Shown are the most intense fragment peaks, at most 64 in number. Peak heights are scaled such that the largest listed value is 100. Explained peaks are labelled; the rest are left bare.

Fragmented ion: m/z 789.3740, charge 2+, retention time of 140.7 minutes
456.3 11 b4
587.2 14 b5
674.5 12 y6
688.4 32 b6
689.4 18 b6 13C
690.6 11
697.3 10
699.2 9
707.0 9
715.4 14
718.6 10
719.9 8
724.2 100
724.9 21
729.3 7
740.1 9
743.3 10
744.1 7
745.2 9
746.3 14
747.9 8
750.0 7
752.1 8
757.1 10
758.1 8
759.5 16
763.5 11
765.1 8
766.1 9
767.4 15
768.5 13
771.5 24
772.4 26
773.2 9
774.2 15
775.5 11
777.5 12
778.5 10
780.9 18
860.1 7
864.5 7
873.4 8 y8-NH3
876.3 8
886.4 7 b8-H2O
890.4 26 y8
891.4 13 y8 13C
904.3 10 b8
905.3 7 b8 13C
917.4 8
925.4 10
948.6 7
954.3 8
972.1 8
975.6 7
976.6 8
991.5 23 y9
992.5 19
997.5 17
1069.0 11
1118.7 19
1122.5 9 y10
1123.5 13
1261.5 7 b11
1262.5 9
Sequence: NVLEMTSEDLENAL 0.90
PTMs: none | Theoretical neutral mass: 1576.7291 Da | Precursor error: +2.8 ppm | Intensity explained: 23% | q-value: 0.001

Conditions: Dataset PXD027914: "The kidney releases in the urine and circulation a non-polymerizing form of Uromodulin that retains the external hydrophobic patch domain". Sample species: Homo sapiens. Conditions of this sample: method: Orbitrap Fusion Lumos, chymotrypsin digest, CID. The proteins were cleaved with chymotrypsin. Fragmentation method: CID. Expect fragment mass errors of up to 0.5 m/z.